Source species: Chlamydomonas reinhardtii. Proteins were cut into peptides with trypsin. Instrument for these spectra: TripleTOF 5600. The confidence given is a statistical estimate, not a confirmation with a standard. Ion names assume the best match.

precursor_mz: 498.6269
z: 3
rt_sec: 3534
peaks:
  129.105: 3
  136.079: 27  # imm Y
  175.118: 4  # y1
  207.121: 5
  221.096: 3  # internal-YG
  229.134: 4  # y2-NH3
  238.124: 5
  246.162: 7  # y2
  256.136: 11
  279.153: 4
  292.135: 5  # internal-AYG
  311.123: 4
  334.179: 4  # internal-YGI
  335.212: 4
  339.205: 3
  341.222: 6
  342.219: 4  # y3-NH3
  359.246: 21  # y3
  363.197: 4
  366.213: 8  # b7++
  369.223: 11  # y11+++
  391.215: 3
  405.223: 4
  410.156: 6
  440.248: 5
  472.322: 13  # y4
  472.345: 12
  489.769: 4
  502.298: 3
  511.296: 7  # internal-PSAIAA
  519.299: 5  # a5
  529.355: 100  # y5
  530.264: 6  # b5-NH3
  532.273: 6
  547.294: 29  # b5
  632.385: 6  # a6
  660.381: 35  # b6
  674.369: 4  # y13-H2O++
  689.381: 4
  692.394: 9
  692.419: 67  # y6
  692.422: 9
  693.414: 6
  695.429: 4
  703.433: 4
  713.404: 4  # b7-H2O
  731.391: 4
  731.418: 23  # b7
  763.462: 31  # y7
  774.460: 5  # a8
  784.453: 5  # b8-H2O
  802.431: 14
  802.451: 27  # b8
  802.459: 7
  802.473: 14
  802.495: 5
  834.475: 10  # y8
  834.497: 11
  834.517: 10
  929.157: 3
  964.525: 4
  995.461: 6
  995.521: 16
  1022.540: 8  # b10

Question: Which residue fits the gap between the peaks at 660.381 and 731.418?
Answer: The distance between the peaks is 71.037, which fits the residue mass of alanine (A), 71.037.

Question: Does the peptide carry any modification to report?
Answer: No, none to report.

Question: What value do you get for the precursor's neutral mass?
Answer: Applying (m/z − 1.00728) × 3 yields 1492.859 Da.

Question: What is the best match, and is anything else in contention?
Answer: KYPSAIAAYGIIAR 99%